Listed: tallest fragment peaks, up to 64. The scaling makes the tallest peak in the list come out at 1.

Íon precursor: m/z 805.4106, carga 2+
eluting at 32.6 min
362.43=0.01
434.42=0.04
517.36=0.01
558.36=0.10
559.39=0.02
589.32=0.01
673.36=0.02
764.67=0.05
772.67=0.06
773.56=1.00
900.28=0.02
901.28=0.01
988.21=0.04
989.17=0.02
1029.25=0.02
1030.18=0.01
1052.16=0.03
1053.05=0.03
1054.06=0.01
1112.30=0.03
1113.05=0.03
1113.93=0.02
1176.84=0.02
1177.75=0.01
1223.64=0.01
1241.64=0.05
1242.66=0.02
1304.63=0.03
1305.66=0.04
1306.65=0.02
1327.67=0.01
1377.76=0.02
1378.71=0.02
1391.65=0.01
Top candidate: [iTRAQ8plex]-EM[Oxidation]EQVDAAVAAR, 90%
Modified residues: an iTRAQ 8-plex tag on the N-terminus and oxidation on M2
Chemical formula: C59[13C]7H112N19[15N]O24S
Monoisotopic mass: 1608.8084 Da
Backbone bonds with an ion: 3 of 11
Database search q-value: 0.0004
Precursor neutral mass: 1608.807 Da
Peaks accounted for: 558.36 is y6+, 772.67 is y8+, 434.42 is b1+, 559.39 is y6+ 13C

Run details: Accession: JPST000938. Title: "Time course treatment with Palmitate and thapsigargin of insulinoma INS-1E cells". Species of origin: Rattus rattus. The sample: material: INS-1E insulinoma cells; strain: INS-1E. Proteolysis: trypsin. Note that the data were acquired on LTQ Orbitrap Velos with CID fragmentation. Fragment m/z values are accurate only to about 0.5.